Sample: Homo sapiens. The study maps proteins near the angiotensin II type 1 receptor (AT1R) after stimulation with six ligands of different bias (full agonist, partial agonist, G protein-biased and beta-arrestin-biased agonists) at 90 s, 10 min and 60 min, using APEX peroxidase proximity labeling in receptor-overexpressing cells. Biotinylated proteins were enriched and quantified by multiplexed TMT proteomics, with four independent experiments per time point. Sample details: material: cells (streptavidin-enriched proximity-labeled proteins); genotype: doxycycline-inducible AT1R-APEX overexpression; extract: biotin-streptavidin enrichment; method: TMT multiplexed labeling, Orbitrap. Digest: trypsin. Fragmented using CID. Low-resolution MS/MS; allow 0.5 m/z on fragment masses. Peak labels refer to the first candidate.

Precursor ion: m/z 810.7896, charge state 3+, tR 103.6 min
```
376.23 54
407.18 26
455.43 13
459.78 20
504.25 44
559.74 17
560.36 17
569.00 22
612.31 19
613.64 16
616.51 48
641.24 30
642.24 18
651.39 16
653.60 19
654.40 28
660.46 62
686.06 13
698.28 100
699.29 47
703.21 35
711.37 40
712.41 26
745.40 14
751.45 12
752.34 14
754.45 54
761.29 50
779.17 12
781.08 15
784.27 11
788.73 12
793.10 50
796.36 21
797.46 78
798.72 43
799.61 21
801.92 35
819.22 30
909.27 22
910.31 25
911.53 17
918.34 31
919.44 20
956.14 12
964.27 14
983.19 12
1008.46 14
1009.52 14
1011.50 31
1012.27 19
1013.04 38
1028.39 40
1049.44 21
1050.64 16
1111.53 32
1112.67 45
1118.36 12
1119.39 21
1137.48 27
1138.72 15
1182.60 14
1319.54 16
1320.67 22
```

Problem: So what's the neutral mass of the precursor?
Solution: In daltons, 2429.347, from (m/z − 1.00728) × 3.

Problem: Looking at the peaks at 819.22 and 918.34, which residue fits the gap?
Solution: The gap comes to 99.12. The residue that fits is valine (V), residue mass 99.07.

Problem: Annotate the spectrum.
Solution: 376.23 -> y1, 504.25 -> y2, 616.51 -> b9-H2O²⁺, 641.24 -> y3, 698.28 -> y4, 699.29 -> y4 isotope, 761.29 -> b12²⁺, 797.46 -> y5, 819.22 -> b5, 910.31 -> y6, 918.34 -> b6, 919.44 -> b6 isotope, 1011.50 -> y7, 1028.39 -> b17²⁺, 1049.44 -> b7, 1118.36 -> b8-H2O

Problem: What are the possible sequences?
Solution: [+229.1629]-MTIEDVMSLGITLVGHQK[+229.1629]
Assignment confidence: 99%
Next best: none

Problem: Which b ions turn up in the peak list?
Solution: b5, b6, b7, b12 and b17.

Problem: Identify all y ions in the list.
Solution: y1, y2, y3, y4, y5, y6 and y7.